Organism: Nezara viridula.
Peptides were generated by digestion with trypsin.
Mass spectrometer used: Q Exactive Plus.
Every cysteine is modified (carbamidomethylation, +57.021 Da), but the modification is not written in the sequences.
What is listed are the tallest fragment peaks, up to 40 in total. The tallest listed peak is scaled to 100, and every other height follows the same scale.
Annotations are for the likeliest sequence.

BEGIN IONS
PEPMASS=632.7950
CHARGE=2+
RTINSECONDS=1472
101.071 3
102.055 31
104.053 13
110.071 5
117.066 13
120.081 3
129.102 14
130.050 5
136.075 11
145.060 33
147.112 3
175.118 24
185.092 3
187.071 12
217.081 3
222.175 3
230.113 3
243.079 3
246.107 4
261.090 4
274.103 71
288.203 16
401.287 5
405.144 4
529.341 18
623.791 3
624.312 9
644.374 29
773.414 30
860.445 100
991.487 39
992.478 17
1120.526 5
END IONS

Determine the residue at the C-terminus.
The residue is arginine (R).

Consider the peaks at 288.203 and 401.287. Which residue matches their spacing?
The two peaks differ by 113.084; this matches leucine or isoleucine (L/I), residue mass 113.084.

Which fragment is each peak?
y7 at 860.445, b3 at 274.103, y8 at 991.487, b2 at 145.060, Imm-E at 102.055, y6 at 773.414, y5 at 644.374, y1 at 175.118, y4 at 529.341, y2 at 288.203, Imm-M at 104.053, a2 at 117.066, int. GE at 187.071, y9 at 1120.526, y3 at 401.287, a3 at 246.107, int. EM at 261.090, b4 at 405.144, precursor-H2O^2 at 623.791, Imm-Q at 101.071, int. EM-H2O at 243.079, int. SE at 217.081

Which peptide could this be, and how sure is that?
SGEMSEDQILR
Conf.: 0.99